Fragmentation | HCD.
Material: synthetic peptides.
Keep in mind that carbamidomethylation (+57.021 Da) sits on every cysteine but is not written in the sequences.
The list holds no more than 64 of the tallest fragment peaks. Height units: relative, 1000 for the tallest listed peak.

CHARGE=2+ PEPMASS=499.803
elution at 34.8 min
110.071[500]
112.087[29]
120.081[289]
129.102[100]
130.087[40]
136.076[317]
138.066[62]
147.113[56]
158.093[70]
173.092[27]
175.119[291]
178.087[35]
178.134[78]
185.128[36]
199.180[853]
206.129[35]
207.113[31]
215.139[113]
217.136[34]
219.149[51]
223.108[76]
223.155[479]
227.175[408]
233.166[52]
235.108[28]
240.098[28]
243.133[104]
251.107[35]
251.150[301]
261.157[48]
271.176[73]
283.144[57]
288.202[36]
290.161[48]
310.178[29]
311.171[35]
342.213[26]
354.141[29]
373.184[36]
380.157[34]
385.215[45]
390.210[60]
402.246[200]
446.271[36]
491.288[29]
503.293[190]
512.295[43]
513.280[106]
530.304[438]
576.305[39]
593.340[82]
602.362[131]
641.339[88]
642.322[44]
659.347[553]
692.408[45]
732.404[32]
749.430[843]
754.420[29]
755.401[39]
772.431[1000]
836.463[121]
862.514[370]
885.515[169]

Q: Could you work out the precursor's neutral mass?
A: That works out to 997.591 Da: (m/z − 1.00728) × 2.

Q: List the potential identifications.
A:
- LLLEQGGLR (confidence 99%)

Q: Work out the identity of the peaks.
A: 112.087 (R-NH3 immonium) | 158.093 (y1-NH3) | 175.119 (y1) | 199.180 (a2) | 215.139 (internal LE-CO) | 227.175 (b2) | 243.133 (internal LE) | 271.176 (y2-NH3) | 288.202 (y2) | 402.246 (y4) | 491.288 (parent-NH3 2+) | 513.280 (y5-NH3) | 530.304 (y5) | 641.339 (y6-H2O) | 642.322 (y6-NH3) | 659.347 (y6) | 754.420 (y7-H2O) | 755.401 (y7-NH3) | 772.431 (y7) | 885.515 (y8)
Another precursor seems to contribute: HLGVFSALR (2+), giving 251.150 (b2) | 446.271 (y4) | 593.340 (y5) | 692.408 (y6) | 749.430 (y7) | 862.514 (y8)